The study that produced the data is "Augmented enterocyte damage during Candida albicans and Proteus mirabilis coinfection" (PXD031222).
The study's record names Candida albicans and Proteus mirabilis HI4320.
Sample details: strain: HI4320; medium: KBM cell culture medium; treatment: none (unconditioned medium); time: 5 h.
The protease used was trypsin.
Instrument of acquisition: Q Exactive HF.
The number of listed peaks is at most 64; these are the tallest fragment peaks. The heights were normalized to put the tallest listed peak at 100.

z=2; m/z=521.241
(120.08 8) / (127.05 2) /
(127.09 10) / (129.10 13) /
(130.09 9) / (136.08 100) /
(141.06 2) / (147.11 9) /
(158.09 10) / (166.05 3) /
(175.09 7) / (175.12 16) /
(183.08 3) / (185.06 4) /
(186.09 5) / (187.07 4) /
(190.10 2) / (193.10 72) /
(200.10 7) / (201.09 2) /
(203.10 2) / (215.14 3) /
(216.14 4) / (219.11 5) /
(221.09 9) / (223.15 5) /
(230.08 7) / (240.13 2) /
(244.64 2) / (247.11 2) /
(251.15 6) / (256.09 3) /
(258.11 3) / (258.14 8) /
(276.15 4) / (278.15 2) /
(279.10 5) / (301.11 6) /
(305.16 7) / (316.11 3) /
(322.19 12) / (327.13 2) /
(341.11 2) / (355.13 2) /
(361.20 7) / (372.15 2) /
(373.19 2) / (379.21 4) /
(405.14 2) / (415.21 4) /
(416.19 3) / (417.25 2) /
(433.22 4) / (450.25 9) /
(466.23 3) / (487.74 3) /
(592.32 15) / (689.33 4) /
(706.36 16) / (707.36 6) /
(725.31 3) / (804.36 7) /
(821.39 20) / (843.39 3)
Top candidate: GYDNAAQFR
Est. probability: 0.99
PTMs: none; Monoisotopic mass: 1040.4676 Da; Share of listed intensity explained: 66%; Cleavages seen: 6 of 8; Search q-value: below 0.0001; Taxon: Proteus mirabilis; Stretches of unproven order: G1-Y2
Matched peaks: y1 = 175.12; y2 = 322.19; y3 = 450.25; y5 = 592.32; y6 = 706.36; y7 = 821.39; b2 = 221.09; y1-NH3 = 158.09; y2-NH3 = 305.16; y3-NH3 = 433.22; y6-NH3 = 689.33; y7-NH3 = 804.36; a2 = 193.10; int(NA) = 186.09; int(AQ) = 200.10; int(DN) = 230.08; int(YD) = 279.10; int(DNA) = 301.11; int(DNAA) = 372.15; F immonium = 120.08; Y immonium = 136.08